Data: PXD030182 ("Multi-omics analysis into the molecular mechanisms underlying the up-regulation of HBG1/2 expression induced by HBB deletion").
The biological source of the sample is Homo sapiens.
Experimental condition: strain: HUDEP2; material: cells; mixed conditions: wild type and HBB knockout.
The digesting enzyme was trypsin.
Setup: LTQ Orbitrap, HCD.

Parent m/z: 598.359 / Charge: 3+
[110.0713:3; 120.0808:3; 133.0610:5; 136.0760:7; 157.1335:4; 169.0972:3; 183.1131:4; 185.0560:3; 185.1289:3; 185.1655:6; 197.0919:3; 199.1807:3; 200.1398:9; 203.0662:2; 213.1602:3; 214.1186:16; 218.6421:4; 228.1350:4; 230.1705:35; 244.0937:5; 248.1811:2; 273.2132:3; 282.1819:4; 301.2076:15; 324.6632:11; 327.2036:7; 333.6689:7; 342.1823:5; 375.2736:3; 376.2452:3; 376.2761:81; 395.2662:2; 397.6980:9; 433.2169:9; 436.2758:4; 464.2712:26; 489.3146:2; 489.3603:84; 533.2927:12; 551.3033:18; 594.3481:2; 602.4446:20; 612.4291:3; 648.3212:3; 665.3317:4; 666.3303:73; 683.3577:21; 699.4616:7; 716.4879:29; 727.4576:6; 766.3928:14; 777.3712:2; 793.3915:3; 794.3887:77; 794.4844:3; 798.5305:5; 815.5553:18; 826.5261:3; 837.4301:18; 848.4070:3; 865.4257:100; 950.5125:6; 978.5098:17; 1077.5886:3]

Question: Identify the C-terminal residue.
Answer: Lysine, i.e. K.

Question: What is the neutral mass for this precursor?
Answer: Take the m/z, subtract 1.00728, multiply what remains by 3, and you get 1792.055 Da.

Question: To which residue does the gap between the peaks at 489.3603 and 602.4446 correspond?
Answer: The step is 113.0843; leucine or isoleucine (L/I) has residue mass 113.0841 and matches it.

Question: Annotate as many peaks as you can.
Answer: imm(Y) = 136.08; int(AI-CO) = 157.13; int(SD-H2O) = 185.06; int(AI) = 185.13; int(IV-CO) = 185.17; int(NL-CO) = 200.14; int(SD) = 203.07; int(IV) = 213.16; int(VN) = 214.12; int(NL) = 228.14; tag ion = 230.17; int(DQ) = 244.09; a(1) = 273.21; b(1) = 301.21; int(IVN) = 327.20; y(1) = 376.28; a(2) = 436.28; b(2) = 464.27; y(2) = 489.36; b(3)-H2O = 533.29; b(3) = 551.30; y(3) = 602.44; b(4)-H2O = 648.32; b(4) = 666.33; y(4)-NH3 = 699.46; y(4) = 716.49; a(5) = 766.39; b(5) = 794.39; y(5)-NH3 = 798.53; y(5) = 815.56; a(6) = 837.43; b(6)-NH3 = 848.41; b(6) = 865.43; a(7) = 950.51; b(7) = 978.51; b(8) = 1077.59

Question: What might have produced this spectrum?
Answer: {"[TMT6plex]-AYSDQAIVNLLK[TMT6plex]": "99%"}

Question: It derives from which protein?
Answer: Stalled ribosome sensor GCN1 (GCN1, Q92616), residues 2610 to 2621.

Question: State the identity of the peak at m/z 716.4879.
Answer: The ion observed at m/z 716.4879 is y(4). It represents the last 4 residues (NLLK), charge 1+.

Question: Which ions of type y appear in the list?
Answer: y1, y2, y3, y4 and y5.